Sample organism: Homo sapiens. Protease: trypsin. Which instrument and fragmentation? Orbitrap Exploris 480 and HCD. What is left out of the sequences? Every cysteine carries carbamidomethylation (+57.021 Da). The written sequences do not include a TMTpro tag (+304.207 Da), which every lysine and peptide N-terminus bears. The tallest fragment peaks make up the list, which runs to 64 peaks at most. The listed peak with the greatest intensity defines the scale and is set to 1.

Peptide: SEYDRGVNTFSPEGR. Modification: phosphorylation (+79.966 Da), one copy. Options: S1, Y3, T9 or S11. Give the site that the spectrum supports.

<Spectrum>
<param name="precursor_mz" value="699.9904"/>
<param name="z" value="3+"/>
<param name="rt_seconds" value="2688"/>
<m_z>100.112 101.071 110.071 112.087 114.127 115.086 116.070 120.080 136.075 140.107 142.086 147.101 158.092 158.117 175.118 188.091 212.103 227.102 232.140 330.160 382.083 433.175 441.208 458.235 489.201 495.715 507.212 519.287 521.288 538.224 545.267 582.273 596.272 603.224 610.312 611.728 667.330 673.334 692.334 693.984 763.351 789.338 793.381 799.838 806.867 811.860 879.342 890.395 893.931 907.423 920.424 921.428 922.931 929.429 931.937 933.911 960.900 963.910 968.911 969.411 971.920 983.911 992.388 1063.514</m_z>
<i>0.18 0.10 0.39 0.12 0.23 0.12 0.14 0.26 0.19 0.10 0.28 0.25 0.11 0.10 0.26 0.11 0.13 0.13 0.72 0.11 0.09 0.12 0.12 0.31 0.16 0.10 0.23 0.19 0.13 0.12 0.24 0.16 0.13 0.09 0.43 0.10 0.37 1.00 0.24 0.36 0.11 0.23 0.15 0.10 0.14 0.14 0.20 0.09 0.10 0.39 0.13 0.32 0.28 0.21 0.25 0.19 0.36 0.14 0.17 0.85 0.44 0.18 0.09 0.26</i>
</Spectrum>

Y3 bears the modification, and the peptide is SEY[Phospho]DRGVNTFSPEGR. Judged by b2+ at 521.288 and y13++ at 789.338, the fit is to Y3 and not to S1. There is a fit between y11++ at 610.312, y8+ at 907.423 and y10+ at 1063.514 and Y3, and none between y11++ at 610.312, y8+ at 907.423 and y10+ at 1063.514 and T9. On the basis of y11++ at 610.312, y8+ at 907.423 and y10+ at 1063.514, the site that fits is Y3, not S11.

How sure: 99%
Peak annotations: 175.118 y1+ +R | 232.140 y2+ +G | 458.235 y4+ +PE | 545.267 y5+ +S | 692.334 y6+ +F | 793.381 y7+ +T | 907.423 y8+ +N | 1063.514 y10+ +GV | 610.312 y11++ +R | 789.338 y13++ +Y[Phospho]D | 521.288 b2+ +SE | 879.342 b4+ +Y[Phospho]D | 596.272 b7++ +RGV | 933.911 b13++ | 158.092 y1-NH3+ | 441.208 y4-NH3+ | 890.395 y8-NH3+ | 538.224 b6-NH3++ | 811.860 b11-H2O++ | 667.330 precursor-H3PO4+++ | 693.984 precursor-H2O+++ | 112.087 immonium R-NH3 | 120.080 immonium F | 136.075 immonium Y